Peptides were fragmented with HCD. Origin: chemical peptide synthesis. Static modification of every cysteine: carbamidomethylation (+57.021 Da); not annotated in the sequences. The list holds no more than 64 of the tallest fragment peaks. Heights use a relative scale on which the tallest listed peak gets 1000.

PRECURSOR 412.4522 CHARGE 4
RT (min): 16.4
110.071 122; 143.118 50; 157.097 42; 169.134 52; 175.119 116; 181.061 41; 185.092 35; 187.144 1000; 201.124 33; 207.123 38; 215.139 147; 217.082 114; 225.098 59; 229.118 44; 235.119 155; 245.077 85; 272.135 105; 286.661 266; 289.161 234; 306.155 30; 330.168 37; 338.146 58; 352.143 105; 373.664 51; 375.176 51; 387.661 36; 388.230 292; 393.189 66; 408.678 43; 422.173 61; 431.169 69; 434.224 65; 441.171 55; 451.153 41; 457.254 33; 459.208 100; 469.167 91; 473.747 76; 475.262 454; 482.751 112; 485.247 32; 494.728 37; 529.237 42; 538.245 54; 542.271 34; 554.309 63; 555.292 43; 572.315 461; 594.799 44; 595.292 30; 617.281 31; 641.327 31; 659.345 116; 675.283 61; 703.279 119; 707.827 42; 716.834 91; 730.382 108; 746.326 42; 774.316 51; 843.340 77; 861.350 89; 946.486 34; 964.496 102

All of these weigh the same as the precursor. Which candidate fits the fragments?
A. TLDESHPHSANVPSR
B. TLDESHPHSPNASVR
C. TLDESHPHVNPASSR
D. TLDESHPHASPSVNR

D: TLDESHPHASPSVNR. Counting the matched b and y ions gives 13 for A, 10 for B, 10 for C and 18 for D.

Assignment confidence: secure
Peak assignments: 110.071 = Imm-H | 157.097 = int. SP-28 | 175.119 = y1 | 185.092 = int. SP | 187.144 = a2 | 201.124 = int. LD-28 | 207.123 = int. HP-28 | 215.139 = b2 | 217.082 = int. ES | 225.098 = int. SH | 229.118 = int. LD | 235.119 = int. HP | 245.077 = int. DE | 272.135 = y2-17 | 286.661 = y5^2 | 289.161 = y2 | 306.155 = int. PHA | 330.168 = b3 | 388.230 = y3 | 393.189 = int. PHAS | 434.224 = y8^2 | 457.254 = y4-18 | 459.208 = b4 | 469.167 = int. DESH | 473.747 = y9-18^2 | 475.262 = y4 | 482.751 = y9^2 | 494.728 = b9^2 | 529.237 = b10-18^2 | 538.245 = b10^2 | 542.271 = y10-18^2 | 554.309 = y5-18 | 555.292 = y5-17 | 572.315 = y5 | 594.799 = y11^2 | 659.345 = y6 | 707.827 = y13-18^2 | 716.834 = y13^2 | 730.382 = y7 | 946.486 = y9-18 | 964.496 = y9